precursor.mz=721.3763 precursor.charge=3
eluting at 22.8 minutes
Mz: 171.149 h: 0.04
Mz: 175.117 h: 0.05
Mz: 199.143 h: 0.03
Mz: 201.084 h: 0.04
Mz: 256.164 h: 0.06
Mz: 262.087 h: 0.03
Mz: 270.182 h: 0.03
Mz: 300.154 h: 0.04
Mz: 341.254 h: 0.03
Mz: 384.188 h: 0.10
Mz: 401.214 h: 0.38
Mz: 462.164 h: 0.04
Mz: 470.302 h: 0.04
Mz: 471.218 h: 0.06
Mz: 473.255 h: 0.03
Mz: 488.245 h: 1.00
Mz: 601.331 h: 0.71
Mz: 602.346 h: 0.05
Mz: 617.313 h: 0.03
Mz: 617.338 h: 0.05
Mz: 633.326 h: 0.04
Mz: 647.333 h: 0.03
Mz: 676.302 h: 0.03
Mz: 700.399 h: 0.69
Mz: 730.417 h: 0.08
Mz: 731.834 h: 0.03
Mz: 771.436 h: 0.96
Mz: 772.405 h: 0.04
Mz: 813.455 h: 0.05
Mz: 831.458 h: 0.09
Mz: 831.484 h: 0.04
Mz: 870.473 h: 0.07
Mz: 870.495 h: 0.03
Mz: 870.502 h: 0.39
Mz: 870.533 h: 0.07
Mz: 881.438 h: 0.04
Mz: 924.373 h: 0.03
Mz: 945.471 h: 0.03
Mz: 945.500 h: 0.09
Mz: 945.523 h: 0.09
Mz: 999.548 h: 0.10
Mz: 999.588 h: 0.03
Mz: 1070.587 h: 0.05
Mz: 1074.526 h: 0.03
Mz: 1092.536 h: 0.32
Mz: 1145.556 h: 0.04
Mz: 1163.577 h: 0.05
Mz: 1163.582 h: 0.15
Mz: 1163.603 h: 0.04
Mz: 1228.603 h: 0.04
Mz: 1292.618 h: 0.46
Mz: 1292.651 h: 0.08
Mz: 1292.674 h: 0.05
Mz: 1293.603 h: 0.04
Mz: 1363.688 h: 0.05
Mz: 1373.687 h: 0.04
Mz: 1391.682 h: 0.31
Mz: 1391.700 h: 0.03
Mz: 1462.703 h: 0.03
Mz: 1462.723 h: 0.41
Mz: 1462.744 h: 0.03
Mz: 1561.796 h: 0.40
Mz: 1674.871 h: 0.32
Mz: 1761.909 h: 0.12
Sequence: VVGLTM[Oxidation]LTGGM[Oxidation]AEVAVLSPER
Confidence: 99%
Other contenders: none close
Modifications: oxidation on M6 and oxidation on M11 | Monoisotopic mass: 2161.1123 Da | Precursor error: -2.4 ppm | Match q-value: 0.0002 | Precursor neutral mass: 2161.107 Da | Order not fixed by the main ion series: L4-T5, P19-E20
Peak identities: 171.149 is a2, 175.117 is y1, 199.143 is b2, 201.084 is internal AE, 256.164 is b3, 262.087 is internal GGM[Oxidation], 270.182 is internal VGL, 300.154 is internal AEV, 384.188 is y3-NH3, 401.214 is y3, 470.302 is b5, 471.218 is y4-NH3, 488.245 is y4, 601.331 is y5, 617.338 is b6, 700.399 is y6, 730.417 is b7, 771.436 is y7, 813.455 is b8-H2O, 831.458 is b8, 870.473 is b9-H2O, 870.502 is y8, 945.471 is y18-NH3 2+, 945.500 is b10, 999.548 is y9, 1070.587 is y10, 1074.526 is b11-H2O, 1092.536 is b11, 1145.556 is b12-H2O, 1163.582 is b12, 1292.618 is b13, 1293.603 is b13 isotope, 1363.688 is a14, 1373.687 is b14-H2O, 1391.682 is b14, 1462.723 is b15, 1561.796 is b16, 1674.871 is b17, 1761.909 is b18

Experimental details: Sample conditions: organism: Mycobacterium bovis BCG; medium: Sauton medium; extract: SDS-PAGE gel band, in-gel trypsin digest. The protein sample was treated with trypsin for digestion. The data come from TripleTOF 5600.